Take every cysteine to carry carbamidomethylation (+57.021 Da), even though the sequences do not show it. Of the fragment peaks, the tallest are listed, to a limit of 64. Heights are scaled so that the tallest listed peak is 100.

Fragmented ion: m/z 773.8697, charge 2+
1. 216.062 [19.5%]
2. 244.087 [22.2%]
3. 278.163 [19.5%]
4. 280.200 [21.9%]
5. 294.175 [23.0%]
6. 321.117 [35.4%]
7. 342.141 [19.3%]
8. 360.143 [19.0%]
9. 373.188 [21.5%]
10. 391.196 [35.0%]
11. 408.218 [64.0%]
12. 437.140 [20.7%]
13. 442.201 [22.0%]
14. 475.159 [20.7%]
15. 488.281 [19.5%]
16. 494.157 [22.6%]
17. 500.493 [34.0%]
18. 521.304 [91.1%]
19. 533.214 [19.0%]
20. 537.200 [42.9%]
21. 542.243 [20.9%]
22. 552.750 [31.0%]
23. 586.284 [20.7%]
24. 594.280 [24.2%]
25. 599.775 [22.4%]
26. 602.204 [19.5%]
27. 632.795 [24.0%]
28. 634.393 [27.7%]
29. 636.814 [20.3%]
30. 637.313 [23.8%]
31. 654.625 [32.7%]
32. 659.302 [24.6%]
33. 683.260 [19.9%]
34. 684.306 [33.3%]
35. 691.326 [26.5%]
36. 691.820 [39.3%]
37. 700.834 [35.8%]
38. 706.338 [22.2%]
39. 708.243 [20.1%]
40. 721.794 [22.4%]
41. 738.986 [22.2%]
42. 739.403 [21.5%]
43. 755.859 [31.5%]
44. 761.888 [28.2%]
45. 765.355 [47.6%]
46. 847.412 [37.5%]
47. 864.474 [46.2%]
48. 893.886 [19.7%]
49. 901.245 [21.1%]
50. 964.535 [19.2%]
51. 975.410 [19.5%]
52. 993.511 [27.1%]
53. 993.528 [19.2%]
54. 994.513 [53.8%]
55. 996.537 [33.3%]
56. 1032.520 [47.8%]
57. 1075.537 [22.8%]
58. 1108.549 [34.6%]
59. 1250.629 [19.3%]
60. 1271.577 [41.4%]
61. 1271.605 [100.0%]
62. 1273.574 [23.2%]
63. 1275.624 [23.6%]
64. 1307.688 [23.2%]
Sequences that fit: {"FQYDEETLLNFK": "confident"}
Theoretical neutral mass: 1545.7351 Da
Precursor error: -6.6 ppm
Neutral mass: 1545.725 Da
Order not fixed by the main ion series: F1-Q2, E6-T7, F11-K12
Assigned peaks: [(294.175, "y2"), (408.218, "y3"), (521.304, "y4"), (634.393, "y5"), (864.474, "y7"), (993.528, "y8"), (1108.549, "y9"), (1271.605, "y10"), (683.260, "b5"), (391.196, "y3-17"), (691.326, "y11-18^2"), (691.820, "y11-17^2"), (537.200, "b4-17"), (765.355, "prec-17^2"), (475.159, "int(DEET)"), (488.281, "int(LLNF)")]

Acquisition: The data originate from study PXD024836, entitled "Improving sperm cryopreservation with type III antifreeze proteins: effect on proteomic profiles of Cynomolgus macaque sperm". The sample: organism: Macaca fascicularis; material: sperm. The peptides come from proteins digested with trypsin. Instrument for these spectra: timsTOF Pro.